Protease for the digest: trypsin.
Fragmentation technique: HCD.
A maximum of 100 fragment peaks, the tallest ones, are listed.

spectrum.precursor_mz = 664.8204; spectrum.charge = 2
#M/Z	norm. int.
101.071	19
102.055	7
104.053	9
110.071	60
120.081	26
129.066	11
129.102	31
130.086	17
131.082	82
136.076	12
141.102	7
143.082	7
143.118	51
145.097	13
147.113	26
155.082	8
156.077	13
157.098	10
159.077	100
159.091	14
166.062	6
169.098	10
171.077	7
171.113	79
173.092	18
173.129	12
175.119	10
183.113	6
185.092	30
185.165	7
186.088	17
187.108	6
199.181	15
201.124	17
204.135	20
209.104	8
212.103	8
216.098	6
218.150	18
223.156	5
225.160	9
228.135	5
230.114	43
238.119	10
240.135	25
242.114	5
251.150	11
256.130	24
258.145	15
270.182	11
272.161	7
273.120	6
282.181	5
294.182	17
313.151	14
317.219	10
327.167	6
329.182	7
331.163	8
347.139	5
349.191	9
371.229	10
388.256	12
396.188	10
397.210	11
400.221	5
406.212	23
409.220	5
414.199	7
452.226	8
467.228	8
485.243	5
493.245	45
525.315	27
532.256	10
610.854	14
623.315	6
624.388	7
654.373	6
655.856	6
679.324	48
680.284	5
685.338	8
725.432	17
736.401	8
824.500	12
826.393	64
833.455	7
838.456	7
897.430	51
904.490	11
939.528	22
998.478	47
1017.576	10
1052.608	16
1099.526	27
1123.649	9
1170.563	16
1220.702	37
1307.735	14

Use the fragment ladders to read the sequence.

A precursor at m/z 664.8204 with charge 2+ means a neutral mass of 1327.626 Da.

The y ladder begins at 19.018 (water plus a proton) and is read from the C-terminus:
y1 147.113: +128.095 = K
y2 218.150: +71.037 = A
y3 349.191: +131.041 = M
y4 406.212: +57.021 = G
y5 493.245: +87.033 = S
y6 679.324: +186.079 = W
y7 826.393: +147.069 = F
y8 897.430: +71.037 = A
y9 998.478: +101.048 = T
y10 1099.526: +101.048 = T
y11 1170.563: +71.037 = A
From the final y ion to the full peptide (MH+): 158.07 = possibly A + S, or G + T (order not shown)

b ladder, read from the N-terminal end, beginning with a proton (1.007):
b2 159.077: +158.070 = possibly A + S, or G + T (order not shown)
b3 230.114: +71.037 = A
b4 331.163: +101.049 = T

These singly charged ions give only part of the sequence: [158.070]ATTAFWSGMAK.

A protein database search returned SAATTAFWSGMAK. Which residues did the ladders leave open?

SA weighs 158.069, for the gap of 158.070.
Its calculated mass is 1327.623 Da, and the precursor gives 1327.626.

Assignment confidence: confident
Fragment assignments: 159.077 (b2); 131.082 (a2); 826.393 (y7); 897.430 (y8); 679.324 (y6); 998.478 (y9); 493.245 (y5); 230.114 (b3); 129.102 (y1-H2O); 1099.526 (y10); 147.113 (y1); 120.081 (immonium F); 406.212 (y4); 218.150 (y2); 173.092 (internal AT); 201.124 (y2-NH3); 130.086 (y1-NH3); 1170.563 (y11); 313.151 (b4-H2O); 159.091 (immonium W); 145.097 (internal AT-CO); 104.053 (immonium M); 349.191 (y3); 212.103 (b3-H2O); 331.163 (b4); 155.082 (internal AT-H2O); 414.199 (b5-H2O); 143.082 (internal AA); 347.139 (internal SGMA)